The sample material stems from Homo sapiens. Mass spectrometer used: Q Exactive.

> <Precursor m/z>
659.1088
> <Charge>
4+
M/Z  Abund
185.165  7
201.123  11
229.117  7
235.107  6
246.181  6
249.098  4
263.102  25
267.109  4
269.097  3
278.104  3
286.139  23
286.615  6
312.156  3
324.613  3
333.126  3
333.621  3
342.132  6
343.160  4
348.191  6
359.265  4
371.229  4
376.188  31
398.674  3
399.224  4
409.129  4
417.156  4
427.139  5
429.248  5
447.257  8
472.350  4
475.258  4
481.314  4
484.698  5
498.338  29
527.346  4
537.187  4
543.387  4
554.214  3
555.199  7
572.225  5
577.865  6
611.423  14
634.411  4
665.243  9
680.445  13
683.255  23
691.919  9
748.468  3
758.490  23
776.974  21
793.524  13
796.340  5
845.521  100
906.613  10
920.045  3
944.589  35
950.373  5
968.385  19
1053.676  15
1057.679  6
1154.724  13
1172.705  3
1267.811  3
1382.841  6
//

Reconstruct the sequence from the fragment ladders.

The precursor is at m/z 659.1088, its charge is 4+, and its neutral mass is 2632.406 Da.

Starting from water plus a proton (19.018), the y series reads from the C-terminus:
y2 246.181: +227.163 = a mass that would fit K + V
y3 359.265: +113.084 = L/I
y4 472.350: +113.085 = L/I
y5 543.387: +71.037 = A
y6 680.445: +137.058 = H
y7 793.524: +113.079 = L/I
y8 906.613: +113.089 = L/I
y9 1053.676: +147.063 = F
y10 1154.724: +101.048 = T
y11 1267.811: +113.087 = L/I
y12 1382.841: +115.030 = D
Gap from the last y ion to MH+: 1250.57 = a gap, left open

b series, read from the N-terminus, beginning at a proton (1.007):
b2 267.109: +266.102 = a mass that would fit E + H
b3 427.139: +160.030 = C(+57.02)
b4 555.199: +128.060 = Q
b5 683.255: +128.056 = Q
b6 796.340: +113.085 = L/I
b8 968.385: +172.045 = a mass that would fit D + G

The complement of y 1382.841 lies 283.19 from b 968.385: a gap, left open

From these steps alone: {266.102}C(cam)QQL{172.045}{283.19}DLTFLLHALL{227.163}. Mass does not tell L from I, so L stands for either.

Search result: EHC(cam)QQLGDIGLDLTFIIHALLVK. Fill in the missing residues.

266.102 Da is EH, whose residues add up to 266.102.
172.045 Da is GD, whose residues add up to 172.048.
283.19 Da is IGL, whose residues add up to 283.190.
227.163 Da is VK, whose residues add up to 227.163.
Whole peptide: calculated 2632.405 Da, measured 2632.406.

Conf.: 99%
Peak assignments:
246.181,y2
249.098,b2-H2O
267.109,b2
269.097,b4-H2O^2
278.104,b4^2
286.139,int(LGD)
333.126,b5-H2O^2
333.621,b5-NH3^2
342.132,b5^2
343.160,int(GDIG)
359.265,y3
398.674,b6^2
399.224,int(LGDI)
409.129,b3-H2O
417.156,int(C(cam)QQ)
427.139,b3
472.350,y4
484.698,b8^2
527.346,y9^2
537.187,b4-H2O
543.387,y5
554.214,int(HC(cam)QQ)
555.199,b4
577.865,y10^2
634.411,y11^2
665.243,b5-H2O
680.445,y6
683.255,b5
691.919,y12^2
748.468,y13^2
776.974,y14^2
793.524,y7
796.340,b6
906.613,y8
950.373,b8-H2O
968.385,b8
1053.676,y9
1154.724,y10
1267.811,y11
1382.841,y12